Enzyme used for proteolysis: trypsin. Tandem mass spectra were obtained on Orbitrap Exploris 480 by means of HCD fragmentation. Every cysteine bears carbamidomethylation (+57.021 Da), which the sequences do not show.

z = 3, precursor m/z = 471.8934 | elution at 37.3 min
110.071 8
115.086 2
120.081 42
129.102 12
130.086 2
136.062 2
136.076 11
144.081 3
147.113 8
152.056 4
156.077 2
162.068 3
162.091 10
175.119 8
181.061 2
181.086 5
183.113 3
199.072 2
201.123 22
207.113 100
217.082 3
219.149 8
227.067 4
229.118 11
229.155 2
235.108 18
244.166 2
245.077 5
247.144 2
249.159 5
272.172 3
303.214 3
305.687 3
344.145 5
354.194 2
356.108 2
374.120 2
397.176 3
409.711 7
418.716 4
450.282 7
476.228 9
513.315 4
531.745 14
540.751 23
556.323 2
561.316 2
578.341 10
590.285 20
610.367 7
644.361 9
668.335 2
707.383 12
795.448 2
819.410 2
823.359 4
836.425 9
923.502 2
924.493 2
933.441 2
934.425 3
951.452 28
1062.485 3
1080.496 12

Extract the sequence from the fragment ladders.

The 3+ precursor ion, m/z 471.8934, has neutral mass 1412.658 Da.

y ions in order from the C-terminus, measured from water plus a proton (19.018):
y1 147.113: +128.095 = K
y2 303.214: +156.101 = R
y3 450.282: +147.068 = F
y4 578.341: +128.059 = Q
y5 707.383: +129.042 = E
y6 836.425: +129.042 = E
y7 951.452: +115.027 = D
y8 1080.496: +129.044 = E
Whole peptide (MH+) minus the last y ion: 333.17 = an unassigned stretch

Putting the steps together: [gap 333.17]EDEEQFRK. This is not a full sequence.

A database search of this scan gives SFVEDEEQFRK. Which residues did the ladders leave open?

- SFV: calculated 333.169, observed 333.17
The whole peptide comes to 1412.657 Da, against 1412.658 measured.

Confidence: 99%
Identified fragments:
* 120.081 = imm. F
* 129.102 = y1-H2O+
* 130.086 = y1-NH3+
* 147.113 = y1+
* 201.123 = internal VE-CO
* 207.113 = a2+
* 217.082 = internal ED-CO
* 219.149 = internal FV-CO
* 227.067 = internal ED-H2O
* 229.118 = internal VE
* 235.108 = b2+
* 245.077 = internal ED
* 247.144 = internal FV
* 303.214 = y2+
* 344.145 = internal VED
* 354.194 = y5++
* 356.108 = internal EDE-H2O
* 374.120 = internal EDE
* 409.711 = y6-H2O++
* 418.716 = y6++
* 450.282 = y3+
* 476.228 = y7++
* 531.745 = y8-H2O++
* 540.751 = y8++
* 561.316 = y4-NH3+
* 578.341 = y4+
* 590.285 = y9++
* 707.383 = y5+
* 836.425 = y6+
* 933.441 = y7-H2O+
* 934.425 = y7-NH3+
* 951.452 = y7+
* 1062.485 = y8-H2O+
* 1080.496 = y8+